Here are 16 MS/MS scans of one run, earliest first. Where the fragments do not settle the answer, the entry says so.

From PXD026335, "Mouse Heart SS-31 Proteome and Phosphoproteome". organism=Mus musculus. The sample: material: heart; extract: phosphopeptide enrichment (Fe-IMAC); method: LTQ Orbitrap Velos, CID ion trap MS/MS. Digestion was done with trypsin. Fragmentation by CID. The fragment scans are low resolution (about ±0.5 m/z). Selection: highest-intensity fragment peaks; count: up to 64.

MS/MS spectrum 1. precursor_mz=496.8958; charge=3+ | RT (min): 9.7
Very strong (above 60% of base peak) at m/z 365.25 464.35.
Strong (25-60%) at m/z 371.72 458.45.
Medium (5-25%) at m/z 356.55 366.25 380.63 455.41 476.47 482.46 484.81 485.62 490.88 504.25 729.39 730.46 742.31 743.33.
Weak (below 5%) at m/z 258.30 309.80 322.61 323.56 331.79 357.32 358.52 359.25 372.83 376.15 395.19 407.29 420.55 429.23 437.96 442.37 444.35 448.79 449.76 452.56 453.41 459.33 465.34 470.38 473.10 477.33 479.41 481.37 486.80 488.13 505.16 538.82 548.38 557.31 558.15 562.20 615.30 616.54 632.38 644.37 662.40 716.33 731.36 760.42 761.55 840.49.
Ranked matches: {"TRHS[Phospho]PTPQQSNR": "highly likely"}
PTMs: phosphorylation on S4
Calculated mass: 1487.6631 Da
Stretches of unproven order: T1-R2, P5-T6, S10-R12
Peak annotations: 331.79 b6-H3PO4(2+), 365.25 y6(2+), 371.72 b6-H2O(2+) or b9(3+), 376.15 y3, 395.19 b3, 444.35 b8-H3PO4(2+), 455.41 y8-H2O(2+), 490.88 precursor-H2O(3+), 504.25 y4, 505.16 y4+i, 562.20 b4, 616.54 y10(2+), 632.38 y5, 729.39 y6, 730.46 y6+i, 742.31 b6-H2O, 760.42 b6, 761.55 b6+i

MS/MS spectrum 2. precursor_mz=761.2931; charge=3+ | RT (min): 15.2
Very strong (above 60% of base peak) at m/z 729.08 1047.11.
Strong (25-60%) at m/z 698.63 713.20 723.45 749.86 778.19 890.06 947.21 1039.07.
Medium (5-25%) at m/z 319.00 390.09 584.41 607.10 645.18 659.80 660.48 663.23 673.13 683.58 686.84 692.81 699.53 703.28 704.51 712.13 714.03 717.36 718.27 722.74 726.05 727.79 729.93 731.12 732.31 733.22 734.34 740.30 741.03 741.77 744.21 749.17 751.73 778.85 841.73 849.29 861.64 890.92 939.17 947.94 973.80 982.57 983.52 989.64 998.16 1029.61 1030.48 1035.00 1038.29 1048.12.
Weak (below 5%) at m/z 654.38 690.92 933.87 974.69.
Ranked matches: {"[Acetyl]-M[Oxidation]EANGS[Phospho]PGTSGSANDSQHDPGK": "highly likely"}
PTMs: acetylation on the N-terminus, oxidation on M1 and phosphorylation on S6
Calculated mass: 2280.8590 Da
Stretches of unproven order: P7-K22
Peak annotations: 319.00 b2, 390.09 b3, 663.23 y6-H2O, 698.63 y21(3+), 729.08 precursor-H3PO4(3+), 778.19 y16(2+), 861.64 y17(2+), 890.06 y18(2+), 947.21 y19(2+), 982.57 y20(2+) or b19-H2O(2+), 998.16 y21-H3PO4(2+), 1047.11 y21(2+)

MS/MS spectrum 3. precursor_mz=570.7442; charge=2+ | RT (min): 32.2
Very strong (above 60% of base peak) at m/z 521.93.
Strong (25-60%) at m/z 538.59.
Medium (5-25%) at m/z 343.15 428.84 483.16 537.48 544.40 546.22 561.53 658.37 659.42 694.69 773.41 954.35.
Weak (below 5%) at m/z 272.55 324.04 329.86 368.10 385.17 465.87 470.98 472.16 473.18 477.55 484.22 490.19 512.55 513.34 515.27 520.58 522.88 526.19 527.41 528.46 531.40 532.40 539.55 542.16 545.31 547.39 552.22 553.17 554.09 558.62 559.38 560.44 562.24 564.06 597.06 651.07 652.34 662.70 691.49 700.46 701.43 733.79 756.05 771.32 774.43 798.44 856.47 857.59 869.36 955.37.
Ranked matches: {"SVT[Phospho]DPAM[Oxidation]APR": "almost certain"}
PTMs: phosphorylation on T3 and oxidation on M7
Calculated mass: 1139.4682 Da
Stretches of unproven order: S1-V2, P5-A6, P9-R10
Peak annotations: 343.15 y3, 368.10 b3, 385.17 b4-H3PO4, 428.84 y8-H3PO4(2+), 483.16 b4, 484.22 b4+i, 490.19 y4, 521.93 precursor-H3PO4(2+), 658.37 y6, 659.42 y6+i, 700.46 b7-H3PO4, 771.32 b8-H3PO4, 773.41 y7, 774.43 y7+i, 798.44 b7, 856.47 y8-H3PO4, 857.59 y8-H3PO4+i, 869.36 b8, 954.35 y8

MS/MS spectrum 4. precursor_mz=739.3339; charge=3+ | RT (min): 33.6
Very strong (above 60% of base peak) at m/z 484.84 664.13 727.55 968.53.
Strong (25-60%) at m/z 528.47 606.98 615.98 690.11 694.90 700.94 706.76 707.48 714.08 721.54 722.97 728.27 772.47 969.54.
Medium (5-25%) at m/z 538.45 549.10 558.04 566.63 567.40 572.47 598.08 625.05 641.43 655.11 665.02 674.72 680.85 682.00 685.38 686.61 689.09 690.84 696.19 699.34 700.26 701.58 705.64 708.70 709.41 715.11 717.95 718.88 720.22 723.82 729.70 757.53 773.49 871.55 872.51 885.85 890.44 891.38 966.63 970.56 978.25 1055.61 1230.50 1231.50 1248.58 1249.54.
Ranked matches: {"ASSSY[Phospho]RGTPSSSPVSPQESPK": "less likely", "AS[Phospho]SSYRGTPSSSPVSPQESPK": "less likely", "ASS[Phospho]SYRGTPSSSPVSPQESPK": "less likely", "ASSS[Phospho]YRGTPSSSPVSPQESPK": "less likely"}
Peak annotations (top candidate): 484.84 y9(2+), 528.47 y10(2+), 625.05 b12(2+), 664.13 y13(2+), 685.38 y6, 722.97 b14(2+), 772.47 y7, 773.49 y7+i, 871.55 y8, 890.44 b8, 891.38 b8+i, 968.53 y9, 969.54 y9+i, 1055.61 y10, 1248.58 b12, 1249.54 b12+i

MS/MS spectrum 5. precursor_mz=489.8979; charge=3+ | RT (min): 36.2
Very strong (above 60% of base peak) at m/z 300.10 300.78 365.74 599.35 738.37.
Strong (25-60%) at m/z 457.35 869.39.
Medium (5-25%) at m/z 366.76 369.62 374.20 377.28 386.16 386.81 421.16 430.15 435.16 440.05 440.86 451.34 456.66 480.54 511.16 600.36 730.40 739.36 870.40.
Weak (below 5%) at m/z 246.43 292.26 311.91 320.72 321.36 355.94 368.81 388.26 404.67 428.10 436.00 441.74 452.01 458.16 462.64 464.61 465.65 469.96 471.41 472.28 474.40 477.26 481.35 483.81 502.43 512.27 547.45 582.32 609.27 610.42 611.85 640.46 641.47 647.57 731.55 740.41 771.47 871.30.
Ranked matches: {"RAS[Phospho]TIEMPQQAR": "more likely than not", "RAST[Phospho]IEMPQQAR": "less likely"}
Peak annotations (top candidate): 300.10 y5(2+), 320.72 b6-H3PO4(2+), 365.74 y6(2+), 369.62 b6(2+), 374.20 y3, 386.16 b7-H3PO4(2+), 430.15 y7(2+), 435.16 b7(2+), 457.35 precursor-H3PO4(3+), 582.32 y5-NH3, 599.35 y5, 600.36 y5+i, 609.27 b5, 640.46 b6-H3PO4, 641.47 b6-H3PO4+i, 730.40 y6, 731.55 y6+i, 738.37 b6, 739.36 b6+i, 771.47 b7-H3PO4, 869.39 b7, 870.40 b7+i

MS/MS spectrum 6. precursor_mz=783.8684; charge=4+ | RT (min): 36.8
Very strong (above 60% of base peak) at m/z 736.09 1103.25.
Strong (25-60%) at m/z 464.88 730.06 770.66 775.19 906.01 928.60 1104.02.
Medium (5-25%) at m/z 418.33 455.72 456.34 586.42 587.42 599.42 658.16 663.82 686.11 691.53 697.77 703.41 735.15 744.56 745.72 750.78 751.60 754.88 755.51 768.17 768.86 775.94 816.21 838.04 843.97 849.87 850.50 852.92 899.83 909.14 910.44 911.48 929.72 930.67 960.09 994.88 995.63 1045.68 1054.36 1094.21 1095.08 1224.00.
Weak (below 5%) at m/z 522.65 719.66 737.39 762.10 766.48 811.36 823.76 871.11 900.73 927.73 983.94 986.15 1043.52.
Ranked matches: {"NLVSHTHSSTS[Phospho]TKDLQTATDPSGTPAPSSK": "less likely", "NLVS[Phospho]HTHSSTSTKDLQTATDPSGTPAPSSK": "less likely", "NLVSHTHSS[Phospho]TSTKDLQTATDPSGTPAPSSK": "less likely", "NLVSHTHS[Phospho]STSTKDLQTATDPSGTPAPSSK": "less likely"}
Peak annotations (top candidate): 418.33 y4, 464.88 y10(2+), 586.42 y6, 736.09 b20(3+), 744.56 y8, 768.17 b21(3+), 906.01 b26(3+), 909.14 b16(2+), 910.44 b17-H3PO4(2+) or y10-H2O, 928.60 y10, 929.72 y10+i, 994.88 b18(2+), 1043.52 y11, 1045.68 b19(2+), 1054.36 b20-H3PO4(2+), 1103.25 b20(2+)

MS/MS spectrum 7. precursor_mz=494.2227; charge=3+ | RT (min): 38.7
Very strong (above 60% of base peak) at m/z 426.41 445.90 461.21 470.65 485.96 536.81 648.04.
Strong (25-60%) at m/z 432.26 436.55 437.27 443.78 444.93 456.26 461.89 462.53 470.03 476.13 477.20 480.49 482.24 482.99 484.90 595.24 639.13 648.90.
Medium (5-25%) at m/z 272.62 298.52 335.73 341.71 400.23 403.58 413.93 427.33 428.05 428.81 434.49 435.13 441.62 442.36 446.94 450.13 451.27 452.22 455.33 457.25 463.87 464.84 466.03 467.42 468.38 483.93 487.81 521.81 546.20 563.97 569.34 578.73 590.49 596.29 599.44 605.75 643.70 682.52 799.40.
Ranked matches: {"DAPTTLAESPSS[Phospho]PK": "more likely than not", "DAPTTLAESPS[Phospho]SPK": "less likely", "DAPTTLAES[Phospho]PSSPK": "less likely"}
Peak annotations (top candidate): 335.73 b7(2+), 400.23 y4-H3PO4 or b8(2+), 441.62 y8(2+), 443.78 b9(2+), 461.89 precursor-H3PO4(3+), 595.24 y5, 596.29 y5+i, 599.44 y11(2+) or b6, 648.04 y12(2+), 799.40 b8

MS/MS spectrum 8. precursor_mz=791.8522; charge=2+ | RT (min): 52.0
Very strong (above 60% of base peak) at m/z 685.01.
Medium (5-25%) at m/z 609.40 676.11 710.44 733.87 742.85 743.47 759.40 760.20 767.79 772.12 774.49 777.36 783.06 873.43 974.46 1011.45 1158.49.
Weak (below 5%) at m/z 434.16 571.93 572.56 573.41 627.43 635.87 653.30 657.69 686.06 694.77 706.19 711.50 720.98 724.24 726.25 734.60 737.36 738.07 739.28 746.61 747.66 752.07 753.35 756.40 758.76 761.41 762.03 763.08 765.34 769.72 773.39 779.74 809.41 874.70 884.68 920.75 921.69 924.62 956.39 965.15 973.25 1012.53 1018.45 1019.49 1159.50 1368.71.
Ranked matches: {"VDPIM[Oxidation]SDVTPTS[Phospho]PK": "more likely than not", "VDPIM[Oxidation]SDVTPT[Phospho]SPK": "less likely"}
Peak annotations (top candidate): 609.40 y5, 635.87 y12-H3PO4(2+), 676.11 y12-H2O(2+), 685.01 y12(2+), 710.44 y6, 711.50 y7-H3PO4, 756.40 b7-H2O, 774.49 b7, 783.06 precursor-H2O(2+), 809.41 y7, 873.43 b8, 956.39 b9-H2O, 974.46 b9, 1011.45 y9, 1012.53 y9+i, 1158.49 y10, 1159.50 y10+i, 1368.71 y12

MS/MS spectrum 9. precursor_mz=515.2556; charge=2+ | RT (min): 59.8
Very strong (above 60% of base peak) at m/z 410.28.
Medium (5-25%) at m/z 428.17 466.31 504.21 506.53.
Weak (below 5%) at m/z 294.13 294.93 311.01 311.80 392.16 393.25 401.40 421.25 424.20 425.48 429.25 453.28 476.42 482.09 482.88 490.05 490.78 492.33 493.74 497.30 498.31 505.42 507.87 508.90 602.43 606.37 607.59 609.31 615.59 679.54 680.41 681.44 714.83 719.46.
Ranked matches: {"[Gln->pyro-Glu]-QVPLT[Phospho]PSPK": "about even", "[Gln->pyro-Glu]-QVPLTPS[Phospho]PK": "less likely"}
Peak annotations (top candidate): 410.28 y7(2+), 428.17 y4, 429.25 y4+i, 466.31 precursor-H3PO4(2+), 504.21 b5-H3PO4, 506.53 precursor-H2O(2+), 609.31 y5, 681.44 b6-H2O

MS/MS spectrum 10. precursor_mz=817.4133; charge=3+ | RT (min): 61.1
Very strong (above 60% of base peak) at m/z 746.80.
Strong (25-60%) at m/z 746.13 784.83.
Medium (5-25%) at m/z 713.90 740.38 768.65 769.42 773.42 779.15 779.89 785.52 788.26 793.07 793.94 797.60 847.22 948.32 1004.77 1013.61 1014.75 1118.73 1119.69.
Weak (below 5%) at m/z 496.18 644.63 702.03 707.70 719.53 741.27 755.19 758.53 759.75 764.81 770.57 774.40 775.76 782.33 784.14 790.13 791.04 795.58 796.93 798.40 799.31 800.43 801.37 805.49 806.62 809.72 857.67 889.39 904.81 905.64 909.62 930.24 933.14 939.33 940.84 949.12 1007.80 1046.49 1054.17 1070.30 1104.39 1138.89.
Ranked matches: {"VDPIMSDVTPTS[Phospho]PKKTSATAVPK": "more likely than not", "VDPIMSDVTPT[Phospho]SPKKTSATAVPK": "less likely"}
Peak annotations (top candidate): 713.90 y20(3+), 746.13 y21(3+), 746.80 y14(2+), 784.83 precursor-H3PO4(3+), 790.13 b15-H3PO4(2+), 948.32 y18(2+), 1013.61 y19(2+) or y10-NH3

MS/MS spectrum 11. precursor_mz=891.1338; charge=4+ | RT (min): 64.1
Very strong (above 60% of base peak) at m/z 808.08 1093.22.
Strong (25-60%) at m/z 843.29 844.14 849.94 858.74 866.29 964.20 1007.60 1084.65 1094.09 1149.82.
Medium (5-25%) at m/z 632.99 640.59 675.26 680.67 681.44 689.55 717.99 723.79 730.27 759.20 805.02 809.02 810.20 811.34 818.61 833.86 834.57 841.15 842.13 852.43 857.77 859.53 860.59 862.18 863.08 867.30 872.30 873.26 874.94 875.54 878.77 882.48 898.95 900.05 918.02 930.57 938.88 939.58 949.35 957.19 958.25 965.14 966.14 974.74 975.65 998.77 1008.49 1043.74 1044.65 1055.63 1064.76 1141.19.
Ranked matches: {"ANGHSTDQPQDLLGNSLQAPAS[Phospho]PSSSTSSHC[Carbamidomethyl]SSR": "about even", "ANGHSTDQPQDLLGNSLQAPASPSSSTSSHC[Carbamidomethyl]SS[Phospho]R": "less likely", "ANGHSTDQPQDLLGNSLQAPASPSSSTSSHC[Carbamidomethyl]S[Phospho]SR": "less likely", "ANGHSTDQPQDLLGNSLQAPASPSSSTSS[Phospho]HC[Carbamidomethyl]SSR": "less likely"}
Peak annotations (top candidate): 632.99 b12(2+), 689.55 b13(2+), 717.99 b14(2+), 808.08 y15(2+), 811.34 b8, 818.61 b16(2+), 874.94 b17(2+), 938.88 b18(2+), 964.20 y18(2+), 974.74 b19(2+), 1007.60 y19(2+), 1064.76 y20(2+), 1093.22 y21(2+) or b22-H3PO4(2+), 1149.82 y22(2+)

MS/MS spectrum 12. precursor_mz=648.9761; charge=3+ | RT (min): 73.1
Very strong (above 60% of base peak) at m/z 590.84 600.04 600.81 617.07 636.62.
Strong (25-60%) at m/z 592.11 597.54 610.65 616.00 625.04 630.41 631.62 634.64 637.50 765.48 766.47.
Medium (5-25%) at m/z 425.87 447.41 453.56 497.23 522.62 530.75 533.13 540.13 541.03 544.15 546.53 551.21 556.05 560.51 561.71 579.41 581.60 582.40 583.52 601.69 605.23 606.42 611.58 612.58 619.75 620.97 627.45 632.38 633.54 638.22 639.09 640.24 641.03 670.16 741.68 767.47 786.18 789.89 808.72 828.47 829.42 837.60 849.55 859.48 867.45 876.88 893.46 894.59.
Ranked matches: {"RSS[Phospho]LIETGQGAEGGFSLR": "about even", "RS[Phospho]SLIETGQGAEGGFSLR": "about even"}
Peak annotations (top candidate): 447.41 y9(2+), 522.62 y4, 540.13 y11(2+), 579.41 y5, 636.62 y6, 765.48 y7, 766.47 b6, 767.47 b6+i, 786.18 b15(2+), 849.55 b7-H2O, 867.45 b7, 893.46 y9

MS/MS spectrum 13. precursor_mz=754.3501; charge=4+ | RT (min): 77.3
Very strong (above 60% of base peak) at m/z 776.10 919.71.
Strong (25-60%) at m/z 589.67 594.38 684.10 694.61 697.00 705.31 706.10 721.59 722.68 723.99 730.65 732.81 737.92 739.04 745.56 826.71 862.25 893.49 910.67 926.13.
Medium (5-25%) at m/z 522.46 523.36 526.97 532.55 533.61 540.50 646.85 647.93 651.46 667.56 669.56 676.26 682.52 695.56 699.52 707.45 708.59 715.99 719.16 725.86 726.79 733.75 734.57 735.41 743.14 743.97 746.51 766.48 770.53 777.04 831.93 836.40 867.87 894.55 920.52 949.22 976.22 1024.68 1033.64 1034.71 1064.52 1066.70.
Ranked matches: {"KST[Phospho]PPSSAIDIDATGLDAEENDIPANHR": "less likely", "KS[Phospho]TPPSSAIDIDATGLDAEENDIPANHR": "less likely", "KSTPPS[Phospho]SAIDIDATGLDAEENDIPANHR": "less likely", "KSTPPSS[Phospho]AIDIDATGLDAEENDIPANHR": "less likely"}
Peak annotations (top candidate): 540.50 b11-H3PO4(2+), 594.38 y5, 646.85 b12(2+), 682.52 b13(2+), 707.45 y6, 732.81 b14(2+), 776.10 y14(2+), 826.71 y15(2+) or b17-H3PO4(2+), 836.40 b8, 862.25 y16(2+) or b18-H3PO4(2+), 919.71 y17(2+), 976.22 y18(2+), 1033.64 y19(2+), 1064.52 b10

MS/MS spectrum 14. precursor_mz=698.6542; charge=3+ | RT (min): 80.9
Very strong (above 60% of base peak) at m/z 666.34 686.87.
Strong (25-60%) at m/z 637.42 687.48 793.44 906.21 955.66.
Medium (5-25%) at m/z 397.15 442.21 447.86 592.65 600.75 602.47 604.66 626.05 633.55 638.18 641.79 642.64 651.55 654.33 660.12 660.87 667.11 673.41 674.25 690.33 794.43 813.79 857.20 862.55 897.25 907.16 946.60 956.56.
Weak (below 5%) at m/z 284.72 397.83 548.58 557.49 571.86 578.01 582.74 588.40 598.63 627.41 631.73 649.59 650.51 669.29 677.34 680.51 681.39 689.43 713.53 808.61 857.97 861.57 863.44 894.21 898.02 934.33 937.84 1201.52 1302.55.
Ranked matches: {"AIVSPFHS[Phospho]PPSTPSS[Phospho]PGIR": "about even", "AIVS[Phospho]PFHSPPSTPSS[Phospho]PGIR": "about even", "AIVSPFHS[Phospho]PPSTPS[Phospho]SPGIR": "less likely", "AIVS[Phospho]PFHSPPSTPS[Phospho]SPGIR": "less likely"}
Peak annotations (top candidate): 397.15 y7(2+), 442.21 y4, 447.86 y8(2+), 557.49 b10(2+), 588.40 y11(2+), 600.75 b11(2+), 602.47 b12-H3PO4(2+), 604.66 y16(3+) or y17-H3PO4(3+), 637.42 y17(3+), 642.64 b12-H2O(2+) or y18-H3PO4(3+), 651.55 b12(2+), 666.34 precursor-H3PO4(3+), 793.44 y7, 794.43 y7+i, 857.20 y16-H3PO4(2+), 862.55 y15(2+), 906.21 y16(2+), 955.66 y17(2+)

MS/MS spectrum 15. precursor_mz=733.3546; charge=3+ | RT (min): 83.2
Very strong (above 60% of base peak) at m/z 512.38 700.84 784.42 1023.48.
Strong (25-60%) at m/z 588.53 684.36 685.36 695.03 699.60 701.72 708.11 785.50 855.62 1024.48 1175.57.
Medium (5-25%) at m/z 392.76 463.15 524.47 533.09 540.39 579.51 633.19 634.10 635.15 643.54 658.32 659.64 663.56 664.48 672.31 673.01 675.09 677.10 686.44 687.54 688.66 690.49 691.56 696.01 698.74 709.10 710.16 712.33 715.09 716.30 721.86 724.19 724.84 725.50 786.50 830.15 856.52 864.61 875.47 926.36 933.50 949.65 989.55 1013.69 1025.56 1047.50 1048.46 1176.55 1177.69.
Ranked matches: {"TAKPFLGSMNQPAAPFS[Phospho]PTR": "highly likely"}
PTMs: phosphorylation on S17
Calculated mass: 2197.0391 Da
Stretches of unproven order: T1-A2, P4-L6, G7-M9, P15-F16, S17-R20
Peak annotations: 512.38 y9(2+), 524.47 b10(2+), 588.53 b11(2+), 633.19 y11(2+), 658.32 b6, 672.31 b13(2+), 700.84 precursor-H3PO4(3+), 708.11 b14(2+), 721.86 y14-H3PO4(2+), 784.42 y6, 785.50 y6+i, 830.15 b16(2+), 864.61 b17-H3PO4(2+), 926.36 y8, 933.50 b9, 949.65 y17(2+), 1013.69 y18(2+), 1023.48 y9, 1024.48 y9+i, 1047.50 b10, 1048.46 b10+i, 1175.57 b11, 1176.55 b11+i

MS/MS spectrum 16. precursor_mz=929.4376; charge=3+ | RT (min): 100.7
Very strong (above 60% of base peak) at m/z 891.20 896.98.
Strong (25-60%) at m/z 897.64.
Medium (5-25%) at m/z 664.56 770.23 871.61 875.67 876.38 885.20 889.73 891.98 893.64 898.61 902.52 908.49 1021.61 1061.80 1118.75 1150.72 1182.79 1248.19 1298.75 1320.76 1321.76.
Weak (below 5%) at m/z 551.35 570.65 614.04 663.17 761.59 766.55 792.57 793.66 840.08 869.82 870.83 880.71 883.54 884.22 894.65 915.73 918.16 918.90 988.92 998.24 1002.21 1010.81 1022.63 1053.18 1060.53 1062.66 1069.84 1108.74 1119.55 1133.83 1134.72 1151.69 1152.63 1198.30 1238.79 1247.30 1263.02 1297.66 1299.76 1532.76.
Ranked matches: {"KRIEGGS[Phospho]SNVFSM[Oxidation]FEQTQIQEFK": "about even", "KRIEGGSS[Phospho]NVFSM[Oxidation]FEQTQIQEFK": "about even", "KRIEGGSSNVFS[Phospho]M[Oxidation]FEQTQIQEFK": "less likely"}
Peak annotations (top candidate): 551.35 y4, 664.56 y5, 766.55 y12(2+), 770.23 b14-H3PO4(2+), 792.57 y6, 840.08 y13(2+), 875.67 y7-H2O, 883.54 b15(2+), 889.73 y14(2+), 893.64 y7, 894.65 y7+i, 896.98 precursor-H3PO4(3+), 998.24 b17(2+), 1021.61 y8, 1022.63 y8+i, 1069.84 b19-H3PO4(2+), 1108.74 b10, 1118.75 b19(2+), 1133.83 b20-H3PO4(2+), 1150.72 y9, 1151.69 y9+i, 1182.79 b20(2+), 1198.30 b21-H3PO4(2+), 1247.30 b21(2+), 1297.66 y10